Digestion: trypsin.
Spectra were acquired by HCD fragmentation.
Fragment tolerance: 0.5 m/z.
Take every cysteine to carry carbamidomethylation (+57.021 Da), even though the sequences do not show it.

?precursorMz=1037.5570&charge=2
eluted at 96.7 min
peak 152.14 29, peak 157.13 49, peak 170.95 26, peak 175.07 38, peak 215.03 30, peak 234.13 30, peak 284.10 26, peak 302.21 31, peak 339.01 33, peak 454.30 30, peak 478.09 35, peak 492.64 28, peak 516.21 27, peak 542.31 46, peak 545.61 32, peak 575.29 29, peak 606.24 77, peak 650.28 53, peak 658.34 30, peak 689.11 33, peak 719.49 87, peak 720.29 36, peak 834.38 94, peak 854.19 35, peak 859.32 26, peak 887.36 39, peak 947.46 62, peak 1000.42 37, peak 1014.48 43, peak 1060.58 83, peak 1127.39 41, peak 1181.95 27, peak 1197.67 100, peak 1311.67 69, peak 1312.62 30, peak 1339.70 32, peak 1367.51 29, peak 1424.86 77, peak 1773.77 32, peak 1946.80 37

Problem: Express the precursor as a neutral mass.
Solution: Applying (m/z − 1.00728) × 2 yields 2073.099 Da.

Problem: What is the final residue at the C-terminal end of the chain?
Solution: R, arginine.

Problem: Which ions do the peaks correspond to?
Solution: 175.07 [y1+]; 606.24 [y6+]; 719.49 [y7+]; 834.38 [y8+]; 947.46 [y9+]; 1060.58 [y10+]; 1197.67 [y11+]; 1311.67 [y12+]; 1424.86 [y13+]; 887.36 [y16++]; 302.21 [b3+]; 650.28 [b6+]; 1014.48 [b9+]; 157.13 [y1-H2O+]; 170.95 [b2-H2O+]; 284.10 [b3-H2O+]; 859.32 [b8-H2O+]; 1312.62 [y12+ isotope]

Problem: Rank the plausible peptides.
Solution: STIANYLNHLIDIGVAGFR [0.99]

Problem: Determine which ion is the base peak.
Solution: The ion at m/z 1197.67 is y11+, corresponding to the last 11 residues (HLIDIGVAGFR), charge 1+.

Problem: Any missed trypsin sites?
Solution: None present.

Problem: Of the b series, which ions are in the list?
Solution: b3, b6 and b9.